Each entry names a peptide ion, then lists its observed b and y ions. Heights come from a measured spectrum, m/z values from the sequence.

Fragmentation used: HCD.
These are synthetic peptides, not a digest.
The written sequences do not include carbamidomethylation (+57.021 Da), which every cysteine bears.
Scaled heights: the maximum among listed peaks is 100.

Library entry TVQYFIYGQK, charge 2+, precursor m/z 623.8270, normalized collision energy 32
147.11[85%] = y_1
201.12[100%] = b_2
275.17[11%] = y_2
329.18[30%] = b_3
332.19[38%] = y_3
492.25[9%] = b_4
495.26[62%] = y_4
523.77[9%] = y_8 2+
608.34[32%] = y_5
639.31[11%] = b_5
755.41[43%] = y_6
918.47[40%] = y_7
1046.53[35%] = y_8

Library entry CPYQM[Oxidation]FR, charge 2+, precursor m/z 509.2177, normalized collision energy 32
175.12[26%] = y_1
258.09[13%] = b_2
322.19[22%] = y_2
380.68[5%] = y_5 2+
421.15[37%] = b_3
429.20[100%] = y_6 2+
469.22[39%] = y_3
549.21[5%] = b_4
597.28[75%] = y_4
760.34[95%] = y_5
857.40[37%] = y_6

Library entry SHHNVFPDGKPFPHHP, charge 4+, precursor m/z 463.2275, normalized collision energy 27
116.07[27%] = y_1
225.10[7%] = b_2
238.60[11%] = b_4 2+
244.12[3%] = y_4 2+
253.13[10%] = y_2
288.14[41%] = b_5 2+
361.67[28%] = b_6 2+
366.18[7%] = y_6 2+
376.86[21%] = y_10 3+
390.19[3%] = y_3
458.74[11%] = y_8 2+
476.20[25%] = b_4
487.24[15%] = y_4
516.26[29%] = y_9 2+
564.78[100%] = y_10 2+
575.27[73%] = b_5
638.32[8%] = y_11 2+
722.34[10%] = b_6
731.36[30%] = y_6
799.39[6%] = b_14 2+
916.48[8%] = y_8

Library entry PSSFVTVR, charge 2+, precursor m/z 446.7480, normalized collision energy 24
175.12[5%] = y_1
185.09[28%] = b_2
237.66[1%] = y_4 2+
272.12[6%] = b_3
274.19[2%] = y_2
311.19[1%] = y_5 2+
375.24[15%] = y_3
419.19[4%] = b_4
474.30[22%] = y_4
518.26[2%] = b_5
621.37[21%] = y_5
708.40[87%] = y_6
718.38[1%] = b_7
795.44[100%] = y_7

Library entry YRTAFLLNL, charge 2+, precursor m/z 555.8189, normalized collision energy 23
132.10[8%] = y_1
246.14[52%] = y_2
320.17[3%] = b_5 2+
320.17[3%] = b_2
359.23[9%] = y_3
376.71[9%] = b_6 2+
421.22[1%] = b_3
433.25[16%] = b_7 2+
472.31[3%] = y_4
490.27[16%] = b_8 2+
492.26[4%] = b_4
619.38[1%] = y_5
639.32[18%] = b_5
752.41[66%] = b_6
865.49[100%] = b_7
979.54[24%] = b_8

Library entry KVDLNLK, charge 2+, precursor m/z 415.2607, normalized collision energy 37
147.11[100%] = y_1
228.17[8%] = b_2
260.20[93%] = y_2
343.20[11%] = b_3
374.24[69%] = y_3
456.28[8%] = b_4
487.32[69%] = y_4
570.32[8%] = b_5
602.35[97%] = y_5
683.41[6%] = b_6
701.42[76%] = y_6